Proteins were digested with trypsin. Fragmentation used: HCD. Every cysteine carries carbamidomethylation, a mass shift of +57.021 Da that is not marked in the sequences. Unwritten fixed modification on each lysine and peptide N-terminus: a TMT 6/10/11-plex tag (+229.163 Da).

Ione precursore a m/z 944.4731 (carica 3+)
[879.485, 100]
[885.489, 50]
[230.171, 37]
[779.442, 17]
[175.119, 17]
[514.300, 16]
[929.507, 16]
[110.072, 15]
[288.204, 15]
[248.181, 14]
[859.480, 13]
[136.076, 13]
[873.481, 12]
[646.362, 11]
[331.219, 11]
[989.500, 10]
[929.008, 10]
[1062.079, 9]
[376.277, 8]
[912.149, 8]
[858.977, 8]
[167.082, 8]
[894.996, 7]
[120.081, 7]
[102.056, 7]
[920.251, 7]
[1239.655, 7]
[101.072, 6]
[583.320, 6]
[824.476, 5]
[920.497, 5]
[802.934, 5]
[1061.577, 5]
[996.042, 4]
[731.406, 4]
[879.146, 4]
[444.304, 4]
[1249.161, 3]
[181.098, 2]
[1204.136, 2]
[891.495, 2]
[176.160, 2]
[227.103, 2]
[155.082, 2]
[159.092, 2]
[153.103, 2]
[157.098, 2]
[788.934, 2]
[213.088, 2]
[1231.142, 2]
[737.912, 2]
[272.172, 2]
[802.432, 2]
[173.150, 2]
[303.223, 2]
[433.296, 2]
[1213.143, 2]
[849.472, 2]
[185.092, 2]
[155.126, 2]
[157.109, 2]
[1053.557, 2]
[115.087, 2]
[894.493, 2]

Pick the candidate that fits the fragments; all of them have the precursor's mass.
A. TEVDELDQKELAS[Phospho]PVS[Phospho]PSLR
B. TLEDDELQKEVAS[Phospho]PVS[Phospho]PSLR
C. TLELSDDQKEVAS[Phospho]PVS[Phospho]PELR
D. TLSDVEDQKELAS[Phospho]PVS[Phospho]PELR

D fits best.

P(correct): 99%
Marked peaks: 885.489 (b12-H2O++), 230.171 (intact tag), 779.442 (y7-H3PO4), 175.119 (y1), 514.300 (y4), 929.507 (b13-H3PO4++ 13C), 288.204 (y2), 859.480 (b11++ 13C), 646.362 (b4), 331.219 (b1), 989.500 (b7), 929.008 (b13-H3PO4++), 858.977 (b11++), 102.056 (imm E), 101.072 (imm Q), 583.320 (y5-H3PO4), 444.304 (b2), 737.912 (b9++), 802.432 (b10++), 303.223 (a1), 157.109 (y1-H2O), 894.493 (b12++)